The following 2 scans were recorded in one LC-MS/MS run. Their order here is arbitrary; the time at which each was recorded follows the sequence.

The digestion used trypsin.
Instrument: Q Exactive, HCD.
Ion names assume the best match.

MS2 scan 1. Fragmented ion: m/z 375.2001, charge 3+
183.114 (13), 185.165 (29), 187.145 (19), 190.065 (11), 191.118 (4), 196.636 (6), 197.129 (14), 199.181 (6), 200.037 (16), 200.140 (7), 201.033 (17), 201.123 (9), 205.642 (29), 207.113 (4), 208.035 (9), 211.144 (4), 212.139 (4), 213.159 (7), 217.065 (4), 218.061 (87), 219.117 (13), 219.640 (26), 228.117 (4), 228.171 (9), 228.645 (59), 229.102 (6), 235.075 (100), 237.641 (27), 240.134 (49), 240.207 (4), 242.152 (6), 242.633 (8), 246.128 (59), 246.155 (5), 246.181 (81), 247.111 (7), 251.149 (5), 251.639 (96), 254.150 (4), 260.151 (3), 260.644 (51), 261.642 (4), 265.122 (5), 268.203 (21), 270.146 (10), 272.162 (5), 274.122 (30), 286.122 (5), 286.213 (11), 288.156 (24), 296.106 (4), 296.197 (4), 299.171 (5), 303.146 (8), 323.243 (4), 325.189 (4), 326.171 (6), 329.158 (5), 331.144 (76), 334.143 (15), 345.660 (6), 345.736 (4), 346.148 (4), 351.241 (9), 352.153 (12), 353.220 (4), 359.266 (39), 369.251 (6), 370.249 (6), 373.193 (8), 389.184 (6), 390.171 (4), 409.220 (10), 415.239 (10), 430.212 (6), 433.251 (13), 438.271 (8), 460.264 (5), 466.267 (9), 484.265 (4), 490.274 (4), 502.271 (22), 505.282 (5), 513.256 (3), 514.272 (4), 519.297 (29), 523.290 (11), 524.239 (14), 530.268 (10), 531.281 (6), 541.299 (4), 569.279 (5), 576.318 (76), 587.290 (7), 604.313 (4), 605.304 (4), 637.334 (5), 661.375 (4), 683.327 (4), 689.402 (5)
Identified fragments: y2 +VK = 246.18 | y3 +L = 359.27 | y4 +C[+57.0215] = 519.30 | y4 2+ = 260.15 | y5 +G = 576.32 | y6 +L = 689.40 | b2 +SM[+15.9949] = 235.08 | b3 +V = 334.14 | y2-H2O = 228.17 | y4-NH3 = 502.27 | y4-NH3 2+ = 251.64 | b2-H2O = 217.07 | b3-CH4SO = 270.15 | b5-H2O = 530.27 | b6-CH4SO = 541.30 | b6-H2O = 587.29 | int. TLG-H2O = 254.15 | int. TLG = 272.16 | int. LGC[+57.0215] = 331.14 | int. C[+57.0215]LV = 373.19 | int. GC[+57.0215]LV = 430.21
First choice: SM[+15.9949]VTLGC[+57.0215]LVK [0.99]
RT: 26.3 min

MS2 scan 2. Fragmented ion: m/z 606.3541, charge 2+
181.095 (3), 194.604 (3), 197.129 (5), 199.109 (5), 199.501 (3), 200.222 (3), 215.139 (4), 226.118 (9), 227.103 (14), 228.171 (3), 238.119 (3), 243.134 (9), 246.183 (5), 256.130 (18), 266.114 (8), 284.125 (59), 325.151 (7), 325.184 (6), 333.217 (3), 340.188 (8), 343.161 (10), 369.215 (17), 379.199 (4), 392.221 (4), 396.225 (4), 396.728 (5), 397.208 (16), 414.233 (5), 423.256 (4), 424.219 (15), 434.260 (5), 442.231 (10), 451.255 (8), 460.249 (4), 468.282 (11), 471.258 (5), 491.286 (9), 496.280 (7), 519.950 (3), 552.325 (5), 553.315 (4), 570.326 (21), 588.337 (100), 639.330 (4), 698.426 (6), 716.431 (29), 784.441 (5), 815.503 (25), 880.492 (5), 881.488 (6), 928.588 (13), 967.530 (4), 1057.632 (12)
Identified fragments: y2 +VK = 246.18 | y3 +S = 333.22 | y4 +T = 434.26 | y5 +G = 491.29 | y6 +P = 588.34 | y7 +K = 716.43 | y8 +V = 815.50 | y9 +L = 928.59 | y10 +E = 1057.63 | b2 +[+57.0215]-PE = 284.13 | b3 +L = 397.21 | b4 +V = 496.28 | y2-H2O = 228.17 | y6-H2O = 570.33 | y7-H2O = 698.43 | b2-H2O = 266.11 | b3-H2O = 379.20 | a2 = 256.13 | a3 = 369.22 | a4 = 468.28 | int. EL-CO = 215.14 | int. EL = 243.13 | int. PGTS = 343.16 | int. PGTSV = 442.23
First choice: [+57.0215]-PELVKPGTSVK [0.90]
RT: 21.7 min